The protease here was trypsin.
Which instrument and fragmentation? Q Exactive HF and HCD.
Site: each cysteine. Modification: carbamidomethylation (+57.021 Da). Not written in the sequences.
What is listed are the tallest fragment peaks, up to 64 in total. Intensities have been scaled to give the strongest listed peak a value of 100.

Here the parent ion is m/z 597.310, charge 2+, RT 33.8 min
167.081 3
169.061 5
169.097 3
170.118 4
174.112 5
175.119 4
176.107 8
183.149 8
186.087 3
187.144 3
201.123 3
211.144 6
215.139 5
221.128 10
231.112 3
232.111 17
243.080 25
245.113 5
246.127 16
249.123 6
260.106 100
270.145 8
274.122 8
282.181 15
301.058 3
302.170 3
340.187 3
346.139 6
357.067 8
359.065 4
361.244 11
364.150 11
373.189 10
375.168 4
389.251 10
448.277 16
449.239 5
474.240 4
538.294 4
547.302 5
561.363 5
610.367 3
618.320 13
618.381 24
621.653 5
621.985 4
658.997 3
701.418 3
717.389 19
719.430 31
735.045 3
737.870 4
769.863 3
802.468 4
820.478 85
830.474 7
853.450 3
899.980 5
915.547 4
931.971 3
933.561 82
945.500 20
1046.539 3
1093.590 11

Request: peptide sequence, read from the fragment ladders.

The precursor has m/z 597.310 and charge 2+, which gives a neutral mass of 1192.605 Da.

With water plus a proton (19.018) as the starting point, the y ladder from the C-terminus reads:
y1 175.119: +156.101 = R
y? 389.251: +214.132 = a mass that would fit L/I + T
y? 618.320: +229.069 = a mass that would fit D + N
y? 717.389: +99.069 = V
y? 830.474: +113.085 = L/I
y? 945.500: +115.026 = D
y? 1046.539: +101.039 = T
Last y -> MH+ (whole peptide): 147.07 = F

The b-ion series, read from the N-terminus, with a start of 1.007 (one proton):
b2 249.123: +248.116 = a mass that would fit F + T
b3 364.150: +115.027 = D

So far the sequence reads FTDLV[gap 229.069][gap 214.132]R, with masses in place of the unread parts. Each L may be isoleucine.

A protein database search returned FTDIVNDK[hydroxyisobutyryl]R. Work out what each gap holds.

229.069 = ND (calculated 229.070)
214.132 = K[hydroxyisobutyryl] (calculated 214.132)
The whole peptide comes to 1192.609 Da, against 1192.605 measured.

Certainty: 90%
Annotated peaks: y1 at 175.12, y2 at 389.25, y4 at 618.32, y5 at 717.39, y6 at 830.47, y7 at 945.50, y8 at 1046.54, b2 at 249.12, b3 at 364.15, b2-H2O at 231.11, b3-H2O at 346.14, a2 at 221.13